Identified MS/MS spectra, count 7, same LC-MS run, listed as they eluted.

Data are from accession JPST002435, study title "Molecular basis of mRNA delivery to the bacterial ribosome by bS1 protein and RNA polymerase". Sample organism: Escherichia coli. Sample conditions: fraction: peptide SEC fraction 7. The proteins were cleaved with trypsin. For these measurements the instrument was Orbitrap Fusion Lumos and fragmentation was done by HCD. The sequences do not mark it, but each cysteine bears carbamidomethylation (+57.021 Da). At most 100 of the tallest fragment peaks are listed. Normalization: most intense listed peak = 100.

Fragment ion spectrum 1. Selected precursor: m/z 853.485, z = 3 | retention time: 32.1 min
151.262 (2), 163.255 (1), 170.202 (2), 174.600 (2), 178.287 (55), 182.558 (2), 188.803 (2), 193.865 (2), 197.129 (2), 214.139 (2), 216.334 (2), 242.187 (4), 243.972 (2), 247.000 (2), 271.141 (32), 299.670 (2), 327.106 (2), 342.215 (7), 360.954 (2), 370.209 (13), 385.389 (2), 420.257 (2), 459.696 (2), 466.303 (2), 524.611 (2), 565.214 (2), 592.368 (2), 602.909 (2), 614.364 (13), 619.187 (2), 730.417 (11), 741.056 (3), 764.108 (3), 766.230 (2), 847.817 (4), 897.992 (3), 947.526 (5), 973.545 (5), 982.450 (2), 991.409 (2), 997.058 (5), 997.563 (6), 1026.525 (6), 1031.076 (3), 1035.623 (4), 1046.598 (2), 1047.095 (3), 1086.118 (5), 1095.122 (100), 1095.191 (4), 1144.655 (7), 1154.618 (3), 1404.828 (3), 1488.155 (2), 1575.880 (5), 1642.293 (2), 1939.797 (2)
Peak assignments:
ion	m/z
y20(2+)	1095.122
b3	271.141
y5	614.364
b4	370.209
a4	342.215
y21(2+)	1144.655
y18(2+)+i	997.563
y9	1026.525
y17(2+)	947.526
y20-H2O(2+)	1086.118
y18(2+)	997.058
KI internal	242.187
y19(2+)+i	1047.095
y16(2+)	897.992
b14	1404.828
y10	1154.618
VP internal	197.129
PVVVA internal	466.303
y19(2+)	1046.598
Top hit: AAQVPVVVAVNKIDKPEADPDRVK, probability 90%

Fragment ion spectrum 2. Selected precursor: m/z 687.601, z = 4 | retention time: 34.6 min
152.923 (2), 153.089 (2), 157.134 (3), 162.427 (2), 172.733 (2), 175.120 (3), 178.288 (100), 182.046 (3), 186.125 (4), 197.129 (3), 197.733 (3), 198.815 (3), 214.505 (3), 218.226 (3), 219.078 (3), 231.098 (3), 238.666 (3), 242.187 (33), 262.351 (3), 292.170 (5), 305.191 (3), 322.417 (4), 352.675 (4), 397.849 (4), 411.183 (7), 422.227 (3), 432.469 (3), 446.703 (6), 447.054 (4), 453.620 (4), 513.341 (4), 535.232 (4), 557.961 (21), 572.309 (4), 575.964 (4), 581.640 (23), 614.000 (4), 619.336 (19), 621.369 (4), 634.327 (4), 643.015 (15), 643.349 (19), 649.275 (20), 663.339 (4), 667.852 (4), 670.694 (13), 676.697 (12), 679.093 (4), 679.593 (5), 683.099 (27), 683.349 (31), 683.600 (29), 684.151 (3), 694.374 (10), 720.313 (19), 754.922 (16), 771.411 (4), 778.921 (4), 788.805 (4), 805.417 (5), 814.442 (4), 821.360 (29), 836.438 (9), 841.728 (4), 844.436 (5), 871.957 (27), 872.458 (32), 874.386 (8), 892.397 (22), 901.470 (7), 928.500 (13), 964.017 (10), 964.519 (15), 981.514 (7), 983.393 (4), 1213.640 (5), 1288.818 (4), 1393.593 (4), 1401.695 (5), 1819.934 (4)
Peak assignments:
ion	m/z
b16(2+)+i	872.458
p-NH3(4+)	683.349
p-NH3(4+)+i	683.600
y7	821.360
b16(2+)	871.957
p-H2O(4+)	683.099
b16(3+)	581.640
y8	892.397
b15(3+)	557.961
y5	649.275
b17(3+)	619.336
y6	720.313
b18(3+)+i	643.349
b18(2+)+i	964.519
b18(3+)	643.015
b17(2+)	928.500
b19(3+)	676.697
b18(2+)	964.017
b15(2+)	836.438
y8-H2O	874.386
y7(2+)	411.183
y8(2+)	446.703
y23(4+)	634.327
b14(2+)	778.921
a2	186.125
y4	535.232
y1	175.120
PV internal	197.129
Top hit: NVKPVHQM(+15.99)LHSVGLDALATANDMNR, probability 90%

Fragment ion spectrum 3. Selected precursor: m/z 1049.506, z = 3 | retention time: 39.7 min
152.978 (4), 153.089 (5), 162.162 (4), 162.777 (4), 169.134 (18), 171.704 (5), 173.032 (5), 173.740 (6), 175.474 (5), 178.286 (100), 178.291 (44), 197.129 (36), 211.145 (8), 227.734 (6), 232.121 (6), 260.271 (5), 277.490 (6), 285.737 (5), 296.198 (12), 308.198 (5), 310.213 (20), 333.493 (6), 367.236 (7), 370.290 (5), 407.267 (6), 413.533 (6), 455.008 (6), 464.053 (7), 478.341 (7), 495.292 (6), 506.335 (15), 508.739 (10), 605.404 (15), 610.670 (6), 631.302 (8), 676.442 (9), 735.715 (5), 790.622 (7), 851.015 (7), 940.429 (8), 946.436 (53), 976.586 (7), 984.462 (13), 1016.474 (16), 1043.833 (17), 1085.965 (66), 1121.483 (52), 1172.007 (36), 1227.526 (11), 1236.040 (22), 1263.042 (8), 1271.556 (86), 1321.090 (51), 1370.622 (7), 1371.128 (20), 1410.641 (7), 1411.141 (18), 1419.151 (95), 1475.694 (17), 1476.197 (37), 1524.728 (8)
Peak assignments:
ion	m/z
y26(2+)	1419.151
y23(2+)	1271.556
y19(2+)	1085.965
y26(3+)	946.436
y20(2+)	1121.483
y24(2+)	1321.090
y27(2+)+i	1476.197
b2	197.129
y21(2+)	1172.007
y22(2+)	1236.040
b3	310.213
y25(2+)+i	1371.128
a2	169.134
y26-NH3(2+)+i	1411.141
y27(2+)	1475.694
p-NH3(3+)	1043.833
y9	1016.474
b6	605.404
b5	506.335
PVV internal	296.198
y22-NH3(2+)	1227.526
y9(2+)	508.739
b7	676.442
y6	631.302
y23-NH3(2+)	1263.042
PL internal	211.145
y25(2+)	1370.622
b10	976.586
a5	478.341
PVVA internal	367.236
y26-NH3(2+)	1410.641
b4	407.267
PVVAQ internal	495.292
PLP internal	308.198
Top hit: VPLPVVAQTAPEQQEENNADNRDNGGMPR, probability 90%

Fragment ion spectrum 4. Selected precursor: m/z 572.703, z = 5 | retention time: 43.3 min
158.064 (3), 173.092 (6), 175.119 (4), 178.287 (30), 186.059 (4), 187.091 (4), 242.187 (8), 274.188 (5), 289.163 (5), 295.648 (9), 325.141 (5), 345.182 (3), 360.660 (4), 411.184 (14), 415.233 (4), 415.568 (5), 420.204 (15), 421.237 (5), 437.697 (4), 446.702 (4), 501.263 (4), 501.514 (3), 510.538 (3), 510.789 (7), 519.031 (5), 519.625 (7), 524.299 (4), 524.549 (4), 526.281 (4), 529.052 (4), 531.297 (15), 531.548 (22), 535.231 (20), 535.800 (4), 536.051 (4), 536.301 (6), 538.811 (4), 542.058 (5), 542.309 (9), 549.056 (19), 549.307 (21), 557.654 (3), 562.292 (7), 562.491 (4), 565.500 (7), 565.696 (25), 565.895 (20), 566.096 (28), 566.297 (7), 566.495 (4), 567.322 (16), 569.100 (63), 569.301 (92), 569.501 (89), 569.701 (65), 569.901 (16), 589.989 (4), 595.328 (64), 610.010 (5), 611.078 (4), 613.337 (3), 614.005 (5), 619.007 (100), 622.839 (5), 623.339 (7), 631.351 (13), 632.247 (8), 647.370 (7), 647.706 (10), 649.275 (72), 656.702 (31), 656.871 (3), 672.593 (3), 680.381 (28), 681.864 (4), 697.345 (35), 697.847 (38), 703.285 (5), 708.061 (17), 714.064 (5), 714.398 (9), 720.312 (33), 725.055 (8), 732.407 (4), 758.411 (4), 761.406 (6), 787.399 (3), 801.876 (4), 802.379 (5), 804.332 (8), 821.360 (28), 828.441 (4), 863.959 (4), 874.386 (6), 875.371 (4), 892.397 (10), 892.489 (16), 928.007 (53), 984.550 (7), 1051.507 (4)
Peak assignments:
ion	m/z
b17(3+)	619.007
p-NH3(5+)	569.301
p-NH3(5+)+i	569.501
y5	649.275
p-NH3(5+)+2i	569.701
b16(3+)	595.328
p-H2O(5+)	569.100
b17(2+)	928.007
y6	720.312
b18(3+)	656.702
b19(3+)	680.381
y7	821.360
y4	535.231
b16(2+)	892.489
p-NH3(5+)+3i	569.901
y3	420.204
y7(2+)	411.184
y8	892.397
b20(3+)+i	714.398
y7-NH3	804.332
y5-NH3	632.247
b18(2+)	984.550
y8-H2O	874.386
AT internal	173.092
y2	289.163
b20(3+)	714.064
y6-NH3	703.285
y5(2+)	325.141
y6(2+)	360.660
y8-H2O(2+)	437.697
y8(2+)	446.702
y1	175.119
y8-NH3	875.371
b11(2+)	656.871
Top hit: KNVKPVHQMLHSVGLDALATANDMNR, probability 90%

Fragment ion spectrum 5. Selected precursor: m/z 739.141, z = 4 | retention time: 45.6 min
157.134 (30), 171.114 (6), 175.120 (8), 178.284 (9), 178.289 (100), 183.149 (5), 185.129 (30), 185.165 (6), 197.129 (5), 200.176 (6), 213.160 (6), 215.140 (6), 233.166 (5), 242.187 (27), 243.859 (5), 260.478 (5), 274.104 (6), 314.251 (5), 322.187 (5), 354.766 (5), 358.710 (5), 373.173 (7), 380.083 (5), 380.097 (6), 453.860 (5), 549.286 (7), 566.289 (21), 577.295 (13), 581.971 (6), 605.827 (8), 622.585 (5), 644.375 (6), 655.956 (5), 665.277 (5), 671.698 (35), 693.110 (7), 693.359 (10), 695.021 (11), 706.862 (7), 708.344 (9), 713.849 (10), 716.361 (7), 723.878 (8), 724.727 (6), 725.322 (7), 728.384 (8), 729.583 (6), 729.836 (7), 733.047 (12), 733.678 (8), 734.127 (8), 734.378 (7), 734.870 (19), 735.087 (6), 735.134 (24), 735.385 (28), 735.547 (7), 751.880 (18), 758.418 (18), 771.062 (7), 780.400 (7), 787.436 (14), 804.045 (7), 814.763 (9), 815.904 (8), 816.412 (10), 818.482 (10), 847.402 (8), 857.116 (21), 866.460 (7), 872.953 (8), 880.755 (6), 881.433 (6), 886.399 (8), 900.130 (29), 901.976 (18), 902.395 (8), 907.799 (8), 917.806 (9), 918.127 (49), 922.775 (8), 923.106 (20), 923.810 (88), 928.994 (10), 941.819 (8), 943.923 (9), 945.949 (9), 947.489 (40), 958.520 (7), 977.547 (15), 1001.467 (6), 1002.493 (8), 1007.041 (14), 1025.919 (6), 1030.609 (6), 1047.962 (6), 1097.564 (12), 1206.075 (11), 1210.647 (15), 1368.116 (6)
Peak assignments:
ion	m/z
y24(3+)	923.810
y25(3+)	947.489
a2	157.134
b2	185.129
y23(3+)	900.130
y22(3+)	857.116
y13(2+)	751.880
y6	758.418
b11	1210.647
b10	1097.564
b19(3+)	695.021
y24(4+)+i	693.359
y14(2+)+i	816.412
y16(2+)	928.994
y1	175.120
b11(2+)	605.827
y14(2+)	815.904
y24(4+)	693.110
y12(2+)	716.361
b10(2+)	549.286
y5	644.375
y15(3+)	581.971
Top hit: LAAEQGRLEEIIQAHDGHNLNVQLER, probability 99%

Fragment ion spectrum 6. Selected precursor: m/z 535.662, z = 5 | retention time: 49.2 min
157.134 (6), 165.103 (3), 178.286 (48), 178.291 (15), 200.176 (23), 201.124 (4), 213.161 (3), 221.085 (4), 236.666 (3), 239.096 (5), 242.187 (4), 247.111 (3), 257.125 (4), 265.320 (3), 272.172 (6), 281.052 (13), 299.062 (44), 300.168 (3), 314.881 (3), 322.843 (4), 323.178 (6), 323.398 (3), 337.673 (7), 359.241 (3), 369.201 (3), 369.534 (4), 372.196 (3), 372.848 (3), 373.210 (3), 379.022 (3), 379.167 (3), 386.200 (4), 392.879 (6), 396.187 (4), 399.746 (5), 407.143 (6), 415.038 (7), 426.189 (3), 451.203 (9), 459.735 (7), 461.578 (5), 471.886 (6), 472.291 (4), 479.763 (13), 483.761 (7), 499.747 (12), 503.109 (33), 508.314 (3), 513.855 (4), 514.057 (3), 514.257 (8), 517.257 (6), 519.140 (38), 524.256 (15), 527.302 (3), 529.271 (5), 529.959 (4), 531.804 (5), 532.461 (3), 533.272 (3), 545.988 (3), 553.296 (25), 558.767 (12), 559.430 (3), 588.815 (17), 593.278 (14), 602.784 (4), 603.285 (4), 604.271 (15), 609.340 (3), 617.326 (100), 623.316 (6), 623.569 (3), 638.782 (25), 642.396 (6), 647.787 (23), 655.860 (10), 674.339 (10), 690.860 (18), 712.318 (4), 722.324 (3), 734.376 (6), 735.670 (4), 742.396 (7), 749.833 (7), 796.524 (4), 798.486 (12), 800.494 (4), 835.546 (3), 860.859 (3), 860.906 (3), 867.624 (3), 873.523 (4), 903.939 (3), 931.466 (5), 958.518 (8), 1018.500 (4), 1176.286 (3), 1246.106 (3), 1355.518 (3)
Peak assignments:
ion	m/z
y11(2+)	617.326
y9(2+)	553.296
b11-H2O(2+)	638.782
b11(2+)	647.787
y12(2+)	690.860
y10(2+)	588.815
b10(2+)	604.271
b9(2+)	524.256
y8(2+)	479.763
y7	798.486
b6	674.339
y8	958.518
b13(2+)	749.833
b8(2+)	459.735
b6(2+)	337.673
y10(3+)	392.879
y5	642.396
y13(2+)	734.376
y7(2+)	399.746
b7(2+)	386.200
y9(3+)+i	369.534
b12-H2O(2+)	712.318
y3	373.210
y9(3+)	369.201
Top hit: SAHQHLPFECSFGAFCGVLRPEK, probability 99%

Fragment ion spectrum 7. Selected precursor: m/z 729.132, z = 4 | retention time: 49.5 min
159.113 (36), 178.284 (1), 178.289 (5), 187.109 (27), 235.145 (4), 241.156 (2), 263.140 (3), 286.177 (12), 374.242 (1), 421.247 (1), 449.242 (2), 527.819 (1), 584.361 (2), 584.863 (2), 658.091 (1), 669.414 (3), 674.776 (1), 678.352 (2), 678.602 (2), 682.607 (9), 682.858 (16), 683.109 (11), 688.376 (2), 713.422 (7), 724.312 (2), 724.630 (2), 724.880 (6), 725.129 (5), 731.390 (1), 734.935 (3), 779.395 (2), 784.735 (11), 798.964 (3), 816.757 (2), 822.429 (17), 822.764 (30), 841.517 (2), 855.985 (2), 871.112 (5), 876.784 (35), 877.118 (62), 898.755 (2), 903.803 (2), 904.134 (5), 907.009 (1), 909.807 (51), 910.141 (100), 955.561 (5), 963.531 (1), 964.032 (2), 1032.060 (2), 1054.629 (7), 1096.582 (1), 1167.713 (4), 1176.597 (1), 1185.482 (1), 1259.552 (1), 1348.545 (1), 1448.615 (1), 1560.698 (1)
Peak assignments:
ion	m/z
y24(3+)+i	910.141
y23(3+)+i	877.118
y24(3+)	909.807
a2	159.113
y23(3+)	876.784
y22(3+)+i	822.764
b2	187.109
y22(3+)	822.429
y24(4+)+i	682.858
b3	286.177
y24(4+)+2i	683.109
y21(3+)	784.735
y24(4+)	682.607
y6	713.422
y9	1054.629
p-NH3(4+)	724.880
y8	955.561
p-NH3(4+)+i	725.129
y10	1167.713
VY-CO internal	235.145
y15(2+)	798.964
VY internal	263.140
y12(2+)	669.414
y13(2+)	734.935
y19(2+)	1032.060
y18(2+)+i	964.032
y16(2+)	855.985
b4	449.242
y10(2+)+i	584.863
y19(3+)	688.376
y10(2+)	584.361
p-H2O(4+)	724.630
y7	841.517
y9(2+)	527.819
y18(2+)	963.531
y3	374.242
y21(2+)	1176.597
y20(2+)	1096.582
a4	421.247
y20(3+)	731.390
Top hit: SVVYICEHNTNGAMGIIVNKPLENLK, probability 99%